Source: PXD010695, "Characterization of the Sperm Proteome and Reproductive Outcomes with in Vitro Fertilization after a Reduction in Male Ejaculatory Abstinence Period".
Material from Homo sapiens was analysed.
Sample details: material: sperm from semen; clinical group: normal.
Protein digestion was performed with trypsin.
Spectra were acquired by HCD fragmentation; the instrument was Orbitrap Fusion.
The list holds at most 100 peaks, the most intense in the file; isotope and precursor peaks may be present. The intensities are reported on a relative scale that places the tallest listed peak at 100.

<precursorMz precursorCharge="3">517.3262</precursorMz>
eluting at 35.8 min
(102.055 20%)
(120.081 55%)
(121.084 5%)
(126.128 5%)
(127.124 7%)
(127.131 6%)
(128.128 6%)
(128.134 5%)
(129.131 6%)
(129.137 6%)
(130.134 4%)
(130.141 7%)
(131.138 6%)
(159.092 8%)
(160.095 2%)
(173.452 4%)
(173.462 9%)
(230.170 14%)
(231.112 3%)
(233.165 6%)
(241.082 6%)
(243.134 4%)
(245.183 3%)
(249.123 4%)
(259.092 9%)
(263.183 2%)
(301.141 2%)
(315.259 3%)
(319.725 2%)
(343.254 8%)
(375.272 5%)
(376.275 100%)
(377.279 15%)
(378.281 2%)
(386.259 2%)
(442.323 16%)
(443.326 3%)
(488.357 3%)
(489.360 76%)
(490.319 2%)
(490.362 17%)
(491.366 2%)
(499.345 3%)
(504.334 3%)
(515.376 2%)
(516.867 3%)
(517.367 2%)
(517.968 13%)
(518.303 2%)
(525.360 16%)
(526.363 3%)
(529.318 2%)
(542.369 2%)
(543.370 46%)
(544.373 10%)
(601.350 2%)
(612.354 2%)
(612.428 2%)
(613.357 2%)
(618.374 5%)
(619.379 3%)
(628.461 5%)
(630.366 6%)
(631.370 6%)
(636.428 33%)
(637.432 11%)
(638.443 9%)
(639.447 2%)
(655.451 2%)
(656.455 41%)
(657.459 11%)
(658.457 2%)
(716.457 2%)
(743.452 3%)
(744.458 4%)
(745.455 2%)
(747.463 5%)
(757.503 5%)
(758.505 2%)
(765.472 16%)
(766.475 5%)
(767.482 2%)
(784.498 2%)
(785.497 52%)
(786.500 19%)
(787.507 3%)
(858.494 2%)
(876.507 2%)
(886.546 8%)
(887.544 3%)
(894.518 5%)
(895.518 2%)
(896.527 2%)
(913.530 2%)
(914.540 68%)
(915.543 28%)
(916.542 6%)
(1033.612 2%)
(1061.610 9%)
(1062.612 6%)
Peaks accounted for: 376.275 -> y1, 489.360 -> y2, 245.183 -> y2²⁺, 636.428 -> y3, 765.472 -> y4, 894.518 -> y5, 343.254 -> b1, 442.323 -> b2, 543.370 -> b3, 656.455 -> b4, 785.497 -> b5, 914.540 -> b6, 1061.610 -> b7, 747.463 -> y4-H2O, 876.507 -> y5-H2O, 525.360 -> b3-H2O, 638.443 -> b4-H2O, 315.259 -> a1, 515.376 -> a3, 628.461 -> a4, 757.503 -> a5, 886.546 -> a6, 1033.612 -> a7, 241.082 -> internal-EE-H2O, 243.134 -> internal-LE, 259.092 -> internal-EE, 102.055 -> imm E, 120.081 -> imm F, 230.170 -> whole tag, 126.128 -> reporter ion, 127.124 -> reporter ion, 127.131 -> reporter ion, 128.128 -> reporter ion, 128.134 -> reporter ion, 129.131 -> reporter ion, 129.137 -> reporter ion, 130.134 -> reporter ion, 130.141 -> reporter ion, 131.138 -> reporter ion, 121.084 -> imm F isotope, 377.279 -> y1 isotope, 378.281 -> y1 2nd isotope, 443.326 -> b2 isotope, 490.362 -> y2 isotope, 491.366 -> y2 2nd isotope, 526.363 -> b3-H2O isotope, 544.373 -> b3 isotope, 637.432 -> y3 isotope, 639.447 -> b4-H2O isotope, 657.459 -> b4 isotope, 658.457 -> b4 2nd isotope, 758.505 -> a5 isotope, 766.475 -> y4 isotope, 767.482 -> y4 2nd isotope, 786.500 -> b5 isotope, 787.507 -> b5 2nd isotope, 887.544 -> a6 isotope, 895.518 -> y5 isotope, 896.527 -> y5 2nd isotope, 915.543 -> b6 isotope, 916.542 -> b6 2nd isotope, 1062.612 -> b7 isotope
Suggested sequence: [+229.1629]-LVTLEEFLK[+229.1629]
Reliability: very high
Close rivals: nothing close
Modified residues: a TMT 6/10/11-plex tag on the N-terminus and a TMT 6/10/11-plex tag on K9
Precursor error: +2.3 ppm
Backbone bonds with an ion: 8 of 8
From protein: Nucleobindin-2 (NUCB2, P80303)
Location: 312-320
Organism: Homo sapiens
Order not shown by the fragments: none